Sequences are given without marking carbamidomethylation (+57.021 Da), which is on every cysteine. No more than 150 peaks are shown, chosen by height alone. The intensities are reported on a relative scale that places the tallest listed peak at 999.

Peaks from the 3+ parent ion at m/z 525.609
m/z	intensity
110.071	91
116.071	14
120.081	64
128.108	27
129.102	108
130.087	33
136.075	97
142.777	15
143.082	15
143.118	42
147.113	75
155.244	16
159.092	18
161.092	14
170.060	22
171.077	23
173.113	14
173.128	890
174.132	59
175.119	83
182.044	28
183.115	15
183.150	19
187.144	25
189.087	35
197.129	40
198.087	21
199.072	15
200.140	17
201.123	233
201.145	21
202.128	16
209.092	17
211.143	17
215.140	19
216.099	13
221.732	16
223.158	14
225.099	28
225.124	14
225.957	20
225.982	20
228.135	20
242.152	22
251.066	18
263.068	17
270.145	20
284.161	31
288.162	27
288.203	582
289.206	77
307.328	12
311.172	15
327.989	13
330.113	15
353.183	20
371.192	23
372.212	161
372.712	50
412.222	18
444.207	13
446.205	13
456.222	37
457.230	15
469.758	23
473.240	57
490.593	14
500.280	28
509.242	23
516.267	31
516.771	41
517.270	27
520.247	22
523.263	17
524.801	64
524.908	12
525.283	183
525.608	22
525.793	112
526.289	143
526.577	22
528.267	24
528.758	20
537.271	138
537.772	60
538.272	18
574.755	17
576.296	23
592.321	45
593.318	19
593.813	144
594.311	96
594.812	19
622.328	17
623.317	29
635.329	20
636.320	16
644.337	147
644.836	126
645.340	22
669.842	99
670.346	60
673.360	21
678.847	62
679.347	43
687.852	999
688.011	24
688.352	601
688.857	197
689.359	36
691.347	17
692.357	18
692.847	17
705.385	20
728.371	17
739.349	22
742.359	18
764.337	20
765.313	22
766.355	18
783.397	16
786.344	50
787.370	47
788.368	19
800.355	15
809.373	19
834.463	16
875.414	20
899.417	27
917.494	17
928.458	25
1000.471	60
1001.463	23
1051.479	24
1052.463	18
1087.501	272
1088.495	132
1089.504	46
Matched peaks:
175.119,y1 +R
288.203,y2 +L
500.280,y4 +PD
372.212,y6²⁺ +SR
473.240,y8²⁺ +SD
537.271,y9²⁺ +Q
593.813,y10²⁺ +L
644.337,y11²⁺ +T
687.852,y12²⁺ +S
201.123,b2 +SL
528.267,y9-H2O²⁺
528.758,y9-NH3²⁺
635.329,y11-H2O²⁺
678.847,y12-H2O²⁺
183.115,b2-H2O
270.145,b3-H2O
371.192,b4-H2O
173.128,a2
525.608,precursor³⁺
161.092,internal ST-CO
171.077,internal ST-H2O
187.144,internal TL-CO
189.087,internal ST
197.129,internal TL-H2O
198.087,internal QS-H2O
215.140,internal TL
216.099,internal QS
242.152,internal LQ
444.207,internal LQSD
456.222,internal DSRP
174.132,a2 M+1
202.128,b2 M+1
289.206,y2 M+1
372.712,y6²⁺ M+1
537.772,y9²⁺ M+1
538.272,y9²⁺ M+2
594.311,y10²⁺ M+1
594.812,y10²⁺ M+2
644.836,y11²⁺ M+1
645.340,y11²⁺ M+2
679.347,y12-H2O²⁺ M+1
688.352,y12²⁺ M+1
688.857,y12²⁺ M+2
689.359,y12²⁺ M+3
Match: SLSTLQSDSRPDLR
Reliability: confident, 99%
Alternatives: none in contention
Calculated monoisotopic mass: 1573.8060 Da
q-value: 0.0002
Residues whose order the peaks leave open: S1-L2, S7-D8, S9-R10, P11-D12

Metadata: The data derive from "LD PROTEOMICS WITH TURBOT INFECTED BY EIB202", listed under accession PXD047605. Taxonomy: Scophthalmus maximus. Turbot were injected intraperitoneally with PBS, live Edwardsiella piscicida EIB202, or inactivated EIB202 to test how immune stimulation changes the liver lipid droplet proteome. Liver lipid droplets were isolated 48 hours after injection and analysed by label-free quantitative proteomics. The sample: material: liver lipid droplets; time: 48 hours post-injection; treatment: PBS injection (control). Protease: trypsin. The mass spectrometer used was Q Exactive HF, with HCD as the fragmentation method.